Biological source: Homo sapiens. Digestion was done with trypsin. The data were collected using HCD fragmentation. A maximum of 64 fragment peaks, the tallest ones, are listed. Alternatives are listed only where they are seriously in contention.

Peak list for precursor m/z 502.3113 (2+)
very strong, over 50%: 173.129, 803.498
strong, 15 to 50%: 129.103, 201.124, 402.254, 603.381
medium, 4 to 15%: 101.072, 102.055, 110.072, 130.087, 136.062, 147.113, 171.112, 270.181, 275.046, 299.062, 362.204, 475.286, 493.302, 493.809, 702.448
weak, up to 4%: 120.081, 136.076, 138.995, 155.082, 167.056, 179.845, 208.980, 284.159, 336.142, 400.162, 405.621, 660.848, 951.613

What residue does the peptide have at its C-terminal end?
Lysine, written K.

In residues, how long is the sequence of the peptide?
Length: 9 residues.

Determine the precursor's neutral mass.
It is 1002.608 Da, since (m/z − 1.00728) × 2 gives that value.

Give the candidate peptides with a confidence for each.
TVTVKISQK, 99%

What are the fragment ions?
  101.072 immonium Q
  129.103 y1-18
  130.087 y1-17
  147.113 y1
  173.129 a2
  201.124 b2
  284.159 b3-18
  362.204 y3
  402.254 y7(2+)
  475.286 y4
  493.302 precursor-18(2+)
  493.809 precursor-18(2+) 13C
  603.381 y5
  702.448 y6
  803.498 y7

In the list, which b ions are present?
b2.

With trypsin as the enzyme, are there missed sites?
n = 1; after K5.

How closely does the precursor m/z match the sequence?
Against the calculated m/z of 502.3109, the error is +0.7 ppm.

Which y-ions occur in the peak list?
y1, y3, y4, y5, y6 and y7.